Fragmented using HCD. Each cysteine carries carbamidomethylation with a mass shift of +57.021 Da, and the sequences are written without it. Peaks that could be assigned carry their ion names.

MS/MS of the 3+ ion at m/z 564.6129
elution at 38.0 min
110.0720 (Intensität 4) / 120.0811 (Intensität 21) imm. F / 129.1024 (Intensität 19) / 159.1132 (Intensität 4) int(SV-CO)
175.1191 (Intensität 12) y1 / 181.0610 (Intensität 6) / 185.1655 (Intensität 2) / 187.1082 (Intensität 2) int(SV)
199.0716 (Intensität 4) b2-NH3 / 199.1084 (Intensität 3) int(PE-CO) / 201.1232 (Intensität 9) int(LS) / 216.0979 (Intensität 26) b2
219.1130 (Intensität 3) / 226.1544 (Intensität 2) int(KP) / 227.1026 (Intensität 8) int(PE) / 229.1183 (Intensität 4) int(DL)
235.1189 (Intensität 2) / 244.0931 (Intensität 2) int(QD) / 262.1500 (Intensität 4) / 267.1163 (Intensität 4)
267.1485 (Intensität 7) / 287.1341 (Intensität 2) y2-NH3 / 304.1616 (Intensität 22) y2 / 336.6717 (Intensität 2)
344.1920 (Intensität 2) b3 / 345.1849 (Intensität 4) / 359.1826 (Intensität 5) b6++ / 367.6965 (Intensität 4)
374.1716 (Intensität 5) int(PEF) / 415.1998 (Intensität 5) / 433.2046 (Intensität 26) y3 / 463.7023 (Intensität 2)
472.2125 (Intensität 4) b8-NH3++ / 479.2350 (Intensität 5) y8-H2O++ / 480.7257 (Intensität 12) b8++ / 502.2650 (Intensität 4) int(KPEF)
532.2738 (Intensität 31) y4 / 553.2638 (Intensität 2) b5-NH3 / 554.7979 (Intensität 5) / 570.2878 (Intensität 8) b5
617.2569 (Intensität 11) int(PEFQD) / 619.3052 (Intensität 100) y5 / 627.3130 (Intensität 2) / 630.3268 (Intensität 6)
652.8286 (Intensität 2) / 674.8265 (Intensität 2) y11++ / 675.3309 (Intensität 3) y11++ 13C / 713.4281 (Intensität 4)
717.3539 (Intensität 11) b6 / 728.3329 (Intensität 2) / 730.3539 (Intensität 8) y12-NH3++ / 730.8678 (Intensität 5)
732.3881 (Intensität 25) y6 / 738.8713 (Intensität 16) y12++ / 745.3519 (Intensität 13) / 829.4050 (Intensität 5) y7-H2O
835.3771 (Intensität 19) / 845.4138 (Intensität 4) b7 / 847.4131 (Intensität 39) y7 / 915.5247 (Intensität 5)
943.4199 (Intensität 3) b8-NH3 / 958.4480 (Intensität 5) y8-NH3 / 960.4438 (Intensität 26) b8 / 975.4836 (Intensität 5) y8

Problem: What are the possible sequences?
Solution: SQKPEFQDLSVEER
Probability correct: 99%

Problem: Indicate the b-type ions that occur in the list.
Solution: b2, b3, b5, b6, b7 and b8.